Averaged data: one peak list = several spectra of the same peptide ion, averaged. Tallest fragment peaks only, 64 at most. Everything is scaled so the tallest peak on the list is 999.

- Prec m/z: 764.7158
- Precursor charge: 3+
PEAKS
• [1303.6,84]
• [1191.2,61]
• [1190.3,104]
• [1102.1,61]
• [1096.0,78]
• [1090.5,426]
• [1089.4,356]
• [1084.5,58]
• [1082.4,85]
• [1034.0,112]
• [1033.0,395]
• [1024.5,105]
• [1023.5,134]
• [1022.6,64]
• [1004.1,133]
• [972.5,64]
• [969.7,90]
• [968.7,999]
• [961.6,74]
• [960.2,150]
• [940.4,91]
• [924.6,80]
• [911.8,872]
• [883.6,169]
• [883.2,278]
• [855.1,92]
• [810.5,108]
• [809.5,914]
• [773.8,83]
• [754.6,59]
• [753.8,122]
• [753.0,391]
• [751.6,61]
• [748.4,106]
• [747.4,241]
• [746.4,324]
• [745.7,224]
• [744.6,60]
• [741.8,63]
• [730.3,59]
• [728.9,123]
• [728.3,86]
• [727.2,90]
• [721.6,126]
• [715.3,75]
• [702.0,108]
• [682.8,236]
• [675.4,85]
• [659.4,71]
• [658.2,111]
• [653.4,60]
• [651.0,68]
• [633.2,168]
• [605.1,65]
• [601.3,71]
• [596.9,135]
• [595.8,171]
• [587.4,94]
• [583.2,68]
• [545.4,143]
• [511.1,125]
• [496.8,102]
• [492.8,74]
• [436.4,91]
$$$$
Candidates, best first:
#1 LDGANGFAGSVITPHYDSMLVK	99%
Share of listed intensity explained: 58% | Backbone bonds with an ion: 14 of 21 | Source protein: Pyruvate carboxylase (pyr1, Q9UUE1) | Protein positions: 405-426 | Species: Schizosaccharomyces pombe | Residues the ladder does not order: H15-K22
Fragment matches: 496.8 [y8++] | 545.4 [y9++] | 595.8 [y10++] | 651.0 [b14++] | 658.2 [b7-NH3+] | 675.4 [b7+] | 702.0 [y12++] | 727.2 [y21+++] | 745.7 [y13++] | 746.4 [b8+] | 773.8 [y14++] | 809.5 [y15++] | 883.2 [y16++] | 911.8 [y17++] | 968.7 [y18++] | 972.5 [b11-NH3+] | 1004.1 [y19++] | 1033.0 [y20++] | 1084.5 [b12-H2O+] | 1089.4 [y9+] | 1090.5 [y21++] | 1303.6 [y11+]

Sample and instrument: The sample was prepared from Schizosaccharomyces pombe. The technique used to fragment the peptides was CID. Low-resolution MS/MS; allow 0.5 m/z on fragment masses.